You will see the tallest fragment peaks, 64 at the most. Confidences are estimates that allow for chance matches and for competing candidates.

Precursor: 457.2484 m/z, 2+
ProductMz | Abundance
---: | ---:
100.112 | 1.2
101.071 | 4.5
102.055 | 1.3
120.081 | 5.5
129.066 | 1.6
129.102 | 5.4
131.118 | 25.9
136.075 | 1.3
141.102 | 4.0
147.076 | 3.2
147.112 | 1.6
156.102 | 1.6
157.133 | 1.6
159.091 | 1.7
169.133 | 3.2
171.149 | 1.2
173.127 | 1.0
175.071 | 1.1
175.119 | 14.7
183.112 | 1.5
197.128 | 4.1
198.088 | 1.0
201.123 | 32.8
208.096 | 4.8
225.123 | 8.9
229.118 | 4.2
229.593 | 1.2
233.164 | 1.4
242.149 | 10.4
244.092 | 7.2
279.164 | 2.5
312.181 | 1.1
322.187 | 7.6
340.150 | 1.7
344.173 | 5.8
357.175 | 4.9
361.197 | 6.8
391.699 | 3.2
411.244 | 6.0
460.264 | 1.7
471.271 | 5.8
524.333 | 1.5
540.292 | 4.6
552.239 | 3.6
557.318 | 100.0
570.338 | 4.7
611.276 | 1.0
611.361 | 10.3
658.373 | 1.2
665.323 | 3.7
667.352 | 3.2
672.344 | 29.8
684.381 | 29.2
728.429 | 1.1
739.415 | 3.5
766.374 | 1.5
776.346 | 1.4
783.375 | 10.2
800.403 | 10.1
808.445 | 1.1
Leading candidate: LQDPVWR
Chance of being right: 0.99
Competing matches: none close
Modified residues: none; Calculated mass: 912.4818 Da; Precursor mass error: +0.5 ppm; Share of listed intensity explained: 55%; Bond coverage: 6 of 6; Measured neutral mass: 912.482 Da
Fragment annotation:
101.071  Imm-Q
159.091  Imm-W
169.133  int(PV-CO)
175.119  y1
197.128  int(PV)
225.123  b2-NH3
242.149  b2
244.092  int(QD)
279.164  y4++
340.150  b3-NH3
344.173  y2-NH3
357.175  b3
361.197  y2
391.699  y6-H2O++
460.264  y3
540.292  y4-NH3
557.318  y4
672.344  y5
783.375  y6-NH3
800.403  y6

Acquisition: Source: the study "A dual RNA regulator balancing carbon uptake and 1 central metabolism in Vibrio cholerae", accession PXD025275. Biological source: Vibrio cholerae O1 biovar El Tor str. N16961. Anti-FLAG co-immunoprecipitation from mid-log LB cultures; SP3 cleanup, reduction, alkylation, trypsin digestion; nanoLC on Acclaim PepMap C18 (50 cm) coupled to Q Exactive Plus; Proteome Discoverer SequestHT search. Sample conditions: material: cell lysate immunoprecipitate; genotype: wild type with empty vector control; treatment: anti-FLAG pull-down; medium: LB; time: mid-log phase. Digestion enzyme: trypsin. For these measurements the instrument was Q Exactive Plus and fragmentation was done by HCD.